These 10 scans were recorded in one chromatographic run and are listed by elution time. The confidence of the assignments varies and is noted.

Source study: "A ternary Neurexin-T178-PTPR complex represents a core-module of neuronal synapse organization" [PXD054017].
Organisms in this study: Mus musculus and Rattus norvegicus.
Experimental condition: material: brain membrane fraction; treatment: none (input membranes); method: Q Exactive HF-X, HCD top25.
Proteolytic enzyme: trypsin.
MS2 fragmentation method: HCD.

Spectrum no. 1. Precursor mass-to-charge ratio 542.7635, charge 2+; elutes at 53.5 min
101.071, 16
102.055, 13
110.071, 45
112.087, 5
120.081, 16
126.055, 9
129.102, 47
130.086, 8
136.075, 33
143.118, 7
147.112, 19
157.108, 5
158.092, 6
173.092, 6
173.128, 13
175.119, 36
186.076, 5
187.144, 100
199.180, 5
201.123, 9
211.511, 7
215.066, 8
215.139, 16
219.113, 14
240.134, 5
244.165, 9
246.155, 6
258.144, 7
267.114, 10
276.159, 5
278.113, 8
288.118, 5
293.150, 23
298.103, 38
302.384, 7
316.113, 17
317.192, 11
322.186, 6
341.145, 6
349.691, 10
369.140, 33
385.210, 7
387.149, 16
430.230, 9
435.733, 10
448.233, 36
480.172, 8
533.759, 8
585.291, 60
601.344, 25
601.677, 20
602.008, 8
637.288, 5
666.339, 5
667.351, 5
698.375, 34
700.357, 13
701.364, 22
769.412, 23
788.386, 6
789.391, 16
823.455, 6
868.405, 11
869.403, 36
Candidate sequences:
  [Formyl]-GETALHMAAR 0.85
Error: -0.6 ppm | Share of listed intensity explained: 45% | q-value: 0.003
Fragment matches:
102.055 imm E
110.071 imm H
112.087 imm R-NH3
157.108 y1-H2O+
158.092 y1-NH3+
173.092 int. TA
175.119 y1+
215.066 b2+
246.155 y2+
288.118 a3+
293.150 y5++
298.103 b3-H2O+
316.113 b3+
317.192 y3+
322.186 int. ALH
349.691 y6++
369.140 b4-H2O+
385.210 y7++
387.149 b4+
435.733 y8++
448.233 y4+
533.759 precursor-H2O++
585.291 y5+
637.288 b6+
698.375 y6+
769.412 y7+

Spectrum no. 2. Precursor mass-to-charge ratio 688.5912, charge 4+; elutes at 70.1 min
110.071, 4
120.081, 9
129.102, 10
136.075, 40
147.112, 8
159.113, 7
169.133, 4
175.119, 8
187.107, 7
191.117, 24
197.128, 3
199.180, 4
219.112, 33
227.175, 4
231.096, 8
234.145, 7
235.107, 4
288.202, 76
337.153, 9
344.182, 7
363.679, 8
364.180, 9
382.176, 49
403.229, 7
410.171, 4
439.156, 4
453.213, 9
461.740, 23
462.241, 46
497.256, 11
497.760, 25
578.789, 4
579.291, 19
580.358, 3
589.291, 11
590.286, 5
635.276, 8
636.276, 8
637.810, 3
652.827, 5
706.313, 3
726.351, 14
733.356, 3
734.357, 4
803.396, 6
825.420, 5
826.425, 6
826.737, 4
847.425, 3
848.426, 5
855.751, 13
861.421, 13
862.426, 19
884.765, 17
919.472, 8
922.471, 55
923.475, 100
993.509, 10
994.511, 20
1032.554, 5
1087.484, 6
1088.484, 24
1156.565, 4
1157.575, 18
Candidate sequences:
  EC[Carbamidomethyl]DGLVDALIFIVQ[Deamidated]AEIGQKDSDSK 0.25
Fragment matches:
120.081 imm F
129.102 y1-H2O+
147.112 y1+
234.145 y2+
589.291 y11++
1088.484 y10-H2O+

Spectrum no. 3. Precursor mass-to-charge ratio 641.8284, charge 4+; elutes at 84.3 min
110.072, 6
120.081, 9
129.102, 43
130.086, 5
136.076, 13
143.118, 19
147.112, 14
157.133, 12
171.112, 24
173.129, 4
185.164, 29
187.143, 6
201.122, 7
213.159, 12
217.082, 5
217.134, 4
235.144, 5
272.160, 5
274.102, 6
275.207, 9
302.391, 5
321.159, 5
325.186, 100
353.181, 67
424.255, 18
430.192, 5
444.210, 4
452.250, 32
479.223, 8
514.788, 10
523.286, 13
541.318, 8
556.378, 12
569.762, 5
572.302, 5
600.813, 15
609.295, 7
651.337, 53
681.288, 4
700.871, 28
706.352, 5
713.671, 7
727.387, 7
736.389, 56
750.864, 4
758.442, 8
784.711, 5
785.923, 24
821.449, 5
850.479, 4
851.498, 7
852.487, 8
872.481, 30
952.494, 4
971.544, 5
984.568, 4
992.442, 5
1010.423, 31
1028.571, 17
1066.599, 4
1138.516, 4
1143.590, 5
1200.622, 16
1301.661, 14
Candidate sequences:
  IVTIHQEPFVYVKPTMSDGTC[Propionamide]K 0.40
Fragment matches:
110.072 imm H
120.081 imm F
129.102 y1-H2O+
130.086 y1-NH3+
136.076 imm Y
147.112 y1+
185.164 a2+
213.159 b2+
321.159 y2+
479.223 y4+
569.762 y10++
681.288 y6+
784.711 y20+++
821.449 b7+
1010.423 y9+
1138.516 y10+

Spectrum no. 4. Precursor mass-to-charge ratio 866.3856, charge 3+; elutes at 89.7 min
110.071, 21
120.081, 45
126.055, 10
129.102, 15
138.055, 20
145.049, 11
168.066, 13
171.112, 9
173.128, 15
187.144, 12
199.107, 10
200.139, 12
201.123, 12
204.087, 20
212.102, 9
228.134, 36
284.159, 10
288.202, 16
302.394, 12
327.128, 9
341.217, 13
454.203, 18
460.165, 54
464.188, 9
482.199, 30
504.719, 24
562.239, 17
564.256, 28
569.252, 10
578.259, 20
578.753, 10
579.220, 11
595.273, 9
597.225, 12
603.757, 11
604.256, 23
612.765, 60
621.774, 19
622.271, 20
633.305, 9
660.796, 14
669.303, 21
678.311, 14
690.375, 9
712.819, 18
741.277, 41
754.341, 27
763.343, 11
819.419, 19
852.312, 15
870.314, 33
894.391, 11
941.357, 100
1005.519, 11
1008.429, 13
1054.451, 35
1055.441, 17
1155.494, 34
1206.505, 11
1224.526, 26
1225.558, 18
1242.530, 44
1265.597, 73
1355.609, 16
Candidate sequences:
  TPSELHNDNFSLSTIAEGSHPNDD 0.99
Error: +1.4 ppm | Share of listed intensity explained: 61% | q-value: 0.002 | Cleavage: one end was not made by the enzyme
Fragment matches:
110.071 imm H
120.081 imm F
171.112 a2+
173.128 int. SL-CO
199.107 b2+
201.123 int. SL
212.102 int. PN
327.128 int. PND
460.165 y4+
464.188 int. HPND
504.719 b9++
569.252 b10-H2O++
578.259 b10++
578.753 b10++ 13C
579.220 y5-H2O+
597.225 y5+
612.765 b11-H2O++
621.774 b11++
622.271 b11++ 13C
669.303 b12-H2O++
678.311 b12++
712.819 b13-H2O++
741.277 y7+
763.343 b14-H2O++
852.312 y8-H2O+
870.314 y8+
894.391 b8+
941.357 y9+
1008.429 b9+
1054.451 y10+
1055.441 y10+ 13C
1155.494 b10+
1224.526 b11-H2O+
1242.530 b11+
1355.609 b12+

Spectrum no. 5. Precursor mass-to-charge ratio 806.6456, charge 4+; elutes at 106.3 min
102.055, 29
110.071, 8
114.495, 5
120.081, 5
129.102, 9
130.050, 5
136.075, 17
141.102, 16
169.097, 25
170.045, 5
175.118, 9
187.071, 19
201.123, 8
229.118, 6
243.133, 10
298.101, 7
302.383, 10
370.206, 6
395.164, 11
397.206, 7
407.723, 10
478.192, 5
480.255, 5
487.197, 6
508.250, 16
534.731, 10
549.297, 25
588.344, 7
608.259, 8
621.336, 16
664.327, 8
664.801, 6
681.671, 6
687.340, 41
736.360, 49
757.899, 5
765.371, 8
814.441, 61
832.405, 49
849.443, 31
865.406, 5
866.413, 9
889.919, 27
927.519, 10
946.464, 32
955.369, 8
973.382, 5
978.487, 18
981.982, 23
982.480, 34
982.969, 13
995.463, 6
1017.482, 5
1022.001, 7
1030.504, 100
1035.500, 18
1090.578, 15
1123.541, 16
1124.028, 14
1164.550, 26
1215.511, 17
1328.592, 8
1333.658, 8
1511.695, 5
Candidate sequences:
  AAHDLLDIEGEPALDC[Carbamidomethyl]R[Methyl]PIQETTDSISSR 0.80
Fragment matches:
102.055 imm E
110.071 imm H
141.102 int. PA-CO
169.097 int. PA
175.118 y1+
187.071 int. EG
201.123 int. SI
229.118 int. DL
243.133 int. IE
395.164 b4+
397.206 int. PALD
480.255 a5+
508.250 b5+
549.297 y5+
621.336 b6+
664.327 y6+
687.340 y18+++
736.360 b7+
765.371 y7+
832.405 y14++
849.443 b8+
866.413 y8+
889.919 y15++
946.464 y16++
978.487 b9+
981.982 y17++
982.480 y17++ 13C
982.969 y17++ 13C2
995.463 y9+
1022.001 y18-NH3++
1030.504 y18++
1035.500 b10+
1164.550 b11+
1333.658 y12+

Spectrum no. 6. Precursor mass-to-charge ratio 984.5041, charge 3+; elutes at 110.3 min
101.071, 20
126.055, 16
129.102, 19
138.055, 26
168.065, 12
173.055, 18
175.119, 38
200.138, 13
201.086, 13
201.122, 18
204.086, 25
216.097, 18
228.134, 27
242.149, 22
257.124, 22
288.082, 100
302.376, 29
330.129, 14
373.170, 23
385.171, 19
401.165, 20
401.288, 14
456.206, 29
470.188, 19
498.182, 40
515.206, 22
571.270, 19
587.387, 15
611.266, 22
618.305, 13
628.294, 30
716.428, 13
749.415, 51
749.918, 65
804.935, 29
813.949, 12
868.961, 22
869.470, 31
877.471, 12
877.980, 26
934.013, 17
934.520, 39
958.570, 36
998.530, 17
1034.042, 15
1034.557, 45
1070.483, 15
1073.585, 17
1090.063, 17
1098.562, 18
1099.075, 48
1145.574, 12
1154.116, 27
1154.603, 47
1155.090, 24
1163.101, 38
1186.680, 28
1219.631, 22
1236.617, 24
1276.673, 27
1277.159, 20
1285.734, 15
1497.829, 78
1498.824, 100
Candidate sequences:
  N[Deamidated]GDINLQEAEIQQPDVLDNKESVILR 0.98
Error: +0.7 ppm | Share of listed intensity explained: 62%
Fragment matches:
101.071 imm Q
173.055 b2+
175.119 y1+
200.138 int. IN-CO
201.086 int. EA
228.134 int. IN
242.149 int. LQ
257.124 int. QQ
288.082 b3+
330.129 int. EAE
373.170 a4+
401.165 b4+
401.288 y3+
498.182 b5-NH3+
515.206 b5+
587.387 y5+
611.266 b6-NH3+
628.294 b6+
716.428 y6+
749.415 y13++
749.918 y13++ 13C
804.935 y14-NH3++
868.961 y15-NH3++
869.470 y15-NH3++ 13C
877.471 y15++
877.980 y15++ 13C
934.013 y16++
958.570 y8+
998.530 y17++
1034.042 y18++
1073.585 y9+
1090.063 y19-NH3++
1098.562 y19++
1186.680 y10+
1285.734 y11+
1497.829 y13+
1498.824 y13+ 13C

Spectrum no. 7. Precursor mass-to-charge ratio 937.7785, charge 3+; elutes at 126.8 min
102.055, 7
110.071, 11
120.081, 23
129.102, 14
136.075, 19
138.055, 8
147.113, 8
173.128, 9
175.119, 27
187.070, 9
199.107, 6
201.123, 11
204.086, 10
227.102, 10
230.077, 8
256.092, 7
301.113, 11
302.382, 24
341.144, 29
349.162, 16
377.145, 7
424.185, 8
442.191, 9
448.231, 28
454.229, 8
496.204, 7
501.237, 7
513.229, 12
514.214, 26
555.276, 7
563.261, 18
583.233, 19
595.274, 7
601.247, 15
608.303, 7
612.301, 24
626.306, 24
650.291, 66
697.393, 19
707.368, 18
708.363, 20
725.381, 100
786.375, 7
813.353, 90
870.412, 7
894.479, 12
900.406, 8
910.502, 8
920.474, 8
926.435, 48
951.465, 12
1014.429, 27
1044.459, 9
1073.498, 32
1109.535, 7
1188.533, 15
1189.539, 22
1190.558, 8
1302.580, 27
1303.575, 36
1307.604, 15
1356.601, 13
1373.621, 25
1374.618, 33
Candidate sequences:
  LPNETAVPETGESLANDFLYSDVC[Propionamide]R 0.90
Error: +2.4 ppm | Share of listed intensity explained: 79% | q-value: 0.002
Fragment matches:
102.055 imm E
120.081 imm F
136.075 imm Y
173.128 int. SL-CO
175.119 y1+
187.070 int. GE
199.107 int. PE-CO
201.123 int. SL
227.102 int. PE
230.077 int. ND
301.113 int. AND
341.144 int. PNE
349.162 y2+
377.145 int. NDF
442.191 int. PNET
448.231 y3+
454.229 b4+
513.229 int. PNETA
514.214 int. PETGE
555.276 b5+
563.261 y4+
601.247 int. PETGES
608.303 b6-H2O+
612.301 int. PNETAV
626.306 b6+
650.291 y5+
697.393 a7+
707.368 b7-H2O+
708.363 b7-NH3+
725.381 b7+
813.353 y6+
926.435 y7+
951.465 b9+
1073.498 y8+
1109.535 b11+
1188.533 y9+
1302.580 y10+
1303.575 y10+ 13C
1307.604 b13-H2O+
1356.601 y11-NH3+
1373.621 y11+
1374.618 y11+ 13C

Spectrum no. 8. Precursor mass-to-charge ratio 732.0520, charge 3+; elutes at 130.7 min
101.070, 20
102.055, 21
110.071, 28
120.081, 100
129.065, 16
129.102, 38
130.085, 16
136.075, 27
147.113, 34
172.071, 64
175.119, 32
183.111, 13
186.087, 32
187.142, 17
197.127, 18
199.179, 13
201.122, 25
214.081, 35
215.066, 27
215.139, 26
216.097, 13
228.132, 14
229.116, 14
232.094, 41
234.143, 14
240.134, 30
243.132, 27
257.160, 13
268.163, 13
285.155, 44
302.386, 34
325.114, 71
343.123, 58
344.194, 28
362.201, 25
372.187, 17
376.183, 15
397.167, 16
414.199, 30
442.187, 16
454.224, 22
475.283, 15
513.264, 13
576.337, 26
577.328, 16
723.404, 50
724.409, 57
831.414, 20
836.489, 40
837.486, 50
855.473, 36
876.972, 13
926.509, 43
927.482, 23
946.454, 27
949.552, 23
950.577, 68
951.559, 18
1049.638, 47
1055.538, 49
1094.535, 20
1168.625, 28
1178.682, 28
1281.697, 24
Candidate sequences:
  [Formyl]-EGQVDVASVLLEAGAAHSLATK 0.40
Fragment matches:
101.070 imm Q
102.055 imm E
110.071 imm H
129.102 y1-H2O+
130.085 y1-NH3+
147.113 y1+
215.066 b2+
285.155 int. GQV
325.114 b3-H2O+
343.123 b3+
414.199 a4+
442.187 b4+
855.473 y9+
876.972 y18++
926.509 y10+
1055.538 y11+
1168.625 y12+
1281.697 y13+

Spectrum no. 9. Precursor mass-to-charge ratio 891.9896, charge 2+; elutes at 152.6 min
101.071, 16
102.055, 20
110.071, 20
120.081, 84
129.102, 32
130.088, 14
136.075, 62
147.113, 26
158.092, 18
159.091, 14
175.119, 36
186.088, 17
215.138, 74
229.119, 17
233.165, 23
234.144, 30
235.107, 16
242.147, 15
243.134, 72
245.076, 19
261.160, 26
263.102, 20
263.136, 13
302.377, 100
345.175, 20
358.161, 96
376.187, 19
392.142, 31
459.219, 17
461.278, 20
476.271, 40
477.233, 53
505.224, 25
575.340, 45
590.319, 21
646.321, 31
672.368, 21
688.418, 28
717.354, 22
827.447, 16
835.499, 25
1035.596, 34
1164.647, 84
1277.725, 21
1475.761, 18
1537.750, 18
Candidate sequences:
  IEDFIESLFIVLESK with an M+1 precursor 0.90
Share of listed intensity explained: 67% | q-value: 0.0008
Fragment matches:
102.055 imm E
120.081 imm F
129.102 y1-H2O+
130.088 y1-NH3+
147.113 y1+
215.138 a2+
233.165 int. FI-CO
234.144 y2+
235.107 int. DF-CO
243.134 b2+
245.076 int. ED
261.160 int. FI
263.102 int. DF
345.175 y3-H2O+
358.161 b3+
376.187 int. DFI
392.142 int. EDF
461.278 int. SLFI
476.271 y4+
477.233 a4+
505.224 b4+
575.340 y5+
688.418 y6+
835.499 y7+
1035.596 y9+
1164.647 y10+
1277.725 y11+

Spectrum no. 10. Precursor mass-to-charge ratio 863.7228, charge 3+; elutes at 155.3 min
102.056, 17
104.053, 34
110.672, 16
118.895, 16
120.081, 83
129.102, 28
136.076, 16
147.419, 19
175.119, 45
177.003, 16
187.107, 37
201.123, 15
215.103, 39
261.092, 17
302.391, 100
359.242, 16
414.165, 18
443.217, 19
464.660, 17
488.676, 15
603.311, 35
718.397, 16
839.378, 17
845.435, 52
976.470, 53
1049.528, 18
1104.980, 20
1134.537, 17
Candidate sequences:
  DVLDC[Carbamidomethyl]VVDEM[Oxidation]DFSAMELDEALR with an M+1 precursor 0.90
Share of listed intensity explained: 57% | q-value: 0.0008
Fragment matches:
102.056 imm E
104.053 imm M
120.081 imm F
175.119 y1+
187.107 a2+
215.103 b2+
261.092 int. ME
359.242 y3+
443.217 b4+
603.311 y5+
845.435 y7+
976.470 y8+
1134.537 y10+